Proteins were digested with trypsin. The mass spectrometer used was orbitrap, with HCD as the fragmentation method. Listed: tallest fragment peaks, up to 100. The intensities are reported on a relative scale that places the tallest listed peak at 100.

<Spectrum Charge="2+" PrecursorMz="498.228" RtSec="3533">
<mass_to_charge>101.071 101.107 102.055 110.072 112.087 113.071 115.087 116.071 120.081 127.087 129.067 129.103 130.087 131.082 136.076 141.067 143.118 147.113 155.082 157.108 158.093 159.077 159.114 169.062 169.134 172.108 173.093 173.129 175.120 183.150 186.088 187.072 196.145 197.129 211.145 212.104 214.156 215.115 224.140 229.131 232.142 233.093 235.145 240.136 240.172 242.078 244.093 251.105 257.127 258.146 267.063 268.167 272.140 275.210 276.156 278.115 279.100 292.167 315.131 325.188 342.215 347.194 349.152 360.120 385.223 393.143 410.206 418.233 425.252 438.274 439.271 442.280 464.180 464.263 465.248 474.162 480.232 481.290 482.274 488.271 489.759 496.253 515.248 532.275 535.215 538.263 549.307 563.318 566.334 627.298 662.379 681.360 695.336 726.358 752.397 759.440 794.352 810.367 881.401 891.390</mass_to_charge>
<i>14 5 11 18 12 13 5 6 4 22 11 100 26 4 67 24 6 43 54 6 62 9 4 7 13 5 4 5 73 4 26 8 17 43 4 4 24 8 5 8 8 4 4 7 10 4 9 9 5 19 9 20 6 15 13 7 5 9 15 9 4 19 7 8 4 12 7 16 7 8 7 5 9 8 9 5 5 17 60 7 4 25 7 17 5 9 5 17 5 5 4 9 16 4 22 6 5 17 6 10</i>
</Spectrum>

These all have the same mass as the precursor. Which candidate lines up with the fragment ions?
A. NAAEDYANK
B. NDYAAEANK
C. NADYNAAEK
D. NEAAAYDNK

NADYNAAEK, listed as C. Matched b and y ions stand at 5 for A, 6 for B, 10 for C and 4 for D.

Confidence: 0.99
Marked peaks: 101.11 [K immonium], 102.06 [E immonium], 129.10 [y1-H2O], 130.09 [y1-NH3], 136.08 [Y immonium], 147.11 [y1], 158.09 [a2], 169.06 [b2-NH3], 186.09 [b2], 257.13 [internal-NAA], 258.15 [y2-H2O], 276.16 [y2], 347.19 [y3], 349.15 [internal-YNA], 393.14 [internal-DYN], 418.23 [y4], 464.18 [b4], 515.25 [y5-NH3], 532.28 [y5], 695.34 [y6], 810.37 [y7], 881.40 [y8]